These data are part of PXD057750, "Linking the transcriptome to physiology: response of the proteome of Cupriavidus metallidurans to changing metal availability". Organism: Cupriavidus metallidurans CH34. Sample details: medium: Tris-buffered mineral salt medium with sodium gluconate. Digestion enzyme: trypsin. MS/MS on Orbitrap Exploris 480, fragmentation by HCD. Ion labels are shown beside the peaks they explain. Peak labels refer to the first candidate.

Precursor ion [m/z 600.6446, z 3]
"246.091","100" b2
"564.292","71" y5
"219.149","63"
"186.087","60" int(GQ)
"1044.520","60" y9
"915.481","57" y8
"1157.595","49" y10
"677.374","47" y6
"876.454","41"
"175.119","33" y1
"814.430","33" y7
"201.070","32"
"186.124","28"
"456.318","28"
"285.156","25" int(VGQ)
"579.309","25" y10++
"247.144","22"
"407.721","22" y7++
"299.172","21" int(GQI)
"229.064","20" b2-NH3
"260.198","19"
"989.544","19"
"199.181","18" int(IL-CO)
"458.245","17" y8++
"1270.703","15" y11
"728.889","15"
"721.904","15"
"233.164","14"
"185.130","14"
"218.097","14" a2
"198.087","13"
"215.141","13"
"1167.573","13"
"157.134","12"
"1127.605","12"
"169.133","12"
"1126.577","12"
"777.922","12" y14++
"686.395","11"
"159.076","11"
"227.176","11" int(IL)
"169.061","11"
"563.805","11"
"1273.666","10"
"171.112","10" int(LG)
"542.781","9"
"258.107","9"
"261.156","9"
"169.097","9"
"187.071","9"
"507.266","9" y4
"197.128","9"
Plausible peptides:
- MNVGQILETHLGW(+3.99)AAR (fairly high)
Mods: oxidation to kynurenine on W13
Molecular formula: C78H126N24O23S
Mass error: -1.6 ppm
Bonds covered: 10 of 15
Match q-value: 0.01
From protein: DNA-directed RNA polymerase subunit beta (rpoB, Q1LI20)
Position in protein: 1126-1141
Species: Cupriavidus metallidurans
Measured neutral mass: 1798.912 Da
Order not shown by the fragments: M1-N2, V3-Q5, W13-A15